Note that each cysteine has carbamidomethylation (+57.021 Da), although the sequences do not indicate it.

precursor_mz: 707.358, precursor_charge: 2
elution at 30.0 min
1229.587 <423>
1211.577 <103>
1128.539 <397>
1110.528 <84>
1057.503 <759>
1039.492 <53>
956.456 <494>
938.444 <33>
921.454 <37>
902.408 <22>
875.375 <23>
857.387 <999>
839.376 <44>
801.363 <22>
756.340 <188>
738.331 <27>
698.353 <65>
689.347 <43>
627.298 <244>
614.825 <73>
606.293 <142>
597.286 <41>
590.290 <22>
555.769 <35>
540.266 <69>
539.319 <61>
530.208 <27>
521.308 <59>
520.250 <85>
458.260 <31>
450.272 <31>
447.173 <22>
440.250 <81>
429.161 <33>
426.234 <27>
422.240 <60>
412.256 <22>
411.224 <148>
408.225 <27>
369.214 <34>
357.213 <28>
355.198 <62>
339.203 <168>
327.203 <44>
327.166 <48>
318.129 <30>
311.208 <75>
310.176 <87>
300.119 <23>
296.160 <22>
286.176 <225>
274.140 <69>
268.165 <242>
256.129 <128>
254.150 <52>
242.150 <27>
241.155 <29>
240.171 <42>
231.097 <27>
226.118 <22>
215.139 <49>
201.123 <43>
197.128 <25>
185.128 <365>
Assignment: ALTATVTESETYK 99%
Modifications: none; Theoretical neutral mass: 1412.7035 Da; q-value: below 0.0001; Protein match: Meiotic expression up-regulated protein 6 PH domain-containing protein (CTHT_0073550, G0SHV9); Position in protein: 203-215; Organism: Chaetomium thermophilum; Precursor neutral mass: 1412.701 Da; Order not fixed by the main ion series: A1-L2, Y12-K13
Identified fragments:
1229.587 <423> y11
1211.577 <103> y11-H2O
1128.539 <397> y10
1110.528 <84> y10-H2O
1057.503 <759> y9
1039.492 <53> y9-H2O
956.456 <494> y8
938.444 <33> y8-H2O
921.454 <37> none
902.408 <22> none
875.375 <23> none
857.387 <999> y7
839.376 <44> y7-H2O
801.363 <22> none
756.340 <188> y6
738.331 <27> y6-H2O
698.353 <65> precursor-H2O++
689.347 <43> none
627.298 <244> y5
614.825 <73> none
606.293 <142> y11-H2O++
597.286 <41> none
590.290 <22> none
555.769 <35> y10-H2O++
540.266 <69> y4
539.319 <61> b6-H2O
530.208 <27> none
521.308 <59> none
520.250 <85> y9-H2O++
458.260 <31> b5
450.272 <31> none
447.173 <22> internal-TESE
440.250 <81> b5-H2O
429.161 <33> none
426.234 <27> none
422.240 <60> none
412.256 <22> none
411.224 <148> y3
408.225 <27> none
369.214 <34> none
357.213 <28> b4
355.198 <62> none
339.203 <168> b4-H2O
327.203 <44> none
327.166 <48> none
318.129 <30> internal-TES
311.208 <75> none
310.176 <87> y2
300.119 <23> internal-TES-H2O
296.160 <22> none
286.176 <225> b3
274.140 <69> internal-TAT
268.165 <242> b3-H2O
256.129 <128> internal-TAT-H2O
254.150 <52> none
242.150 <27> none
241.155 <29> none
240.171 <42> none
231.097 <27> internal-TE
226.118 <22> none
215.139 <49> internal-LT
201.123 <43> internal-TV
197.128 <25> internal-LT-H2O
185.128 <365> b2

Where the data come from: Species: Thermochaetoides thermophila. Conditions of this sample: material: purified mitochondrial complex I. Proteins were proteolysed with trypsin. The fragmentation method was HCD, and the measurements were made on Orbitrap Fusion Lumos.